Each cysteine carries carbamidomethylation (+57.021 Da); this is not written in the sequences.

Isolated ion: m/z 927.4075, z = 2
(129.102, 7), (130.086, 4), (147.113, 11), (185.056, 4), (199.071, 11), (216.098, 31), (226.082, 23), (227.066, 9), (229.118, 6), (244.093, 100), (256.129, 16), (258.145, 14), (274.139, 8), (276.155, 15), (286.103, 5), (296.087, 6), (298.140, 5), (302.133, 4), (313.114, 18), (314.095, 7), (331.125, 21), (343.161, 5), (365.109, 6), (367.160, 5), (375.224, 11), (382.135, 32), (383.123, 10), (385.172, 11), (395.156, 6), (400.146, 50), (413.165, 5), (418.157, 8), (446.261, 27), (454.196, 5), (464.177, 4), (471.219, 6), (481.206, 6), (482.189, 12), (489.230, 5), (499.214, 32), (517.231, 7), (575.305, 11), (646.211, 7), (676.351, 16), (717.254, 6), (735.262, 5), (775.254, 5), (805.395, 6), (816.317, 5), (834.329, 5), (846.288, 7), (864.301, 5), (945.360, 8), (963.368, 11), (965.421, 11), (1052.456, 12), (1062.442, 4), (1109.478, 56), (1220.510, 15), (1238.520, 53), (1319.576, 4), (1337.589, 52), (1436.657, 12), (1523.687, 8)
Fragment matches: 147.113 y1 +K, 276.155 y2 +E, 375.224 y3 +V, 446.261 y4 +A, 575.305 y5 +E, 676.351 y6 +T, 805.395 y7 +E, 965.421 y8 +C, 1052.456 y9 +S, 1109.478 y10 +G, 1238.520 y11 +E, 1337.589 y12 +V, 1436.657 y13 +V, 1523.687 y14 +S, 244.093 b2 +NE, 331.125 b3 +S, 418.157 b4 +S, 129.102 y1-H2O, 130.086 y1-NH3, 258.145 y2-H2O, 1220.510 y11-H2O, 1319.576 y12-H2O, 226.082 b2-H2O, 227.066 b2-NH3, 313.114 b3-H2O, 314.095 b3-NH3, 400.146 b4-H2O, 499.214 b5-H2O, 216.098 a2, 229.118 int. VE, 256.129 int. SSV-H2O, 274.139 int. SSV, 302.133 int. TEA
Best match: NESSVVEGSCETEAVEK
Match confidence: 0.99
Modifications: only the fixed ones | Formula: C73H120N20O34S | Intensity explained: 75% | Bonds covered: 15 of 16 | Measured neutral mass: 1852.800 Da | Order not shown by the fragments: N1-E2

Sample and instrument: The study's record names Spodoptera frugiperda and Trichoplusia ni. Sample details: strain: Sf21; material: cells; extract: tryptic peptides, high pH reversed-phase prefractionated; method: MaxQuant Andromeda peak list, HCD FTMS. The digesting enzyme was trypsin. Peaks come from MaxQuant's processed lists, in which most multiply charged fragments are given as 1+.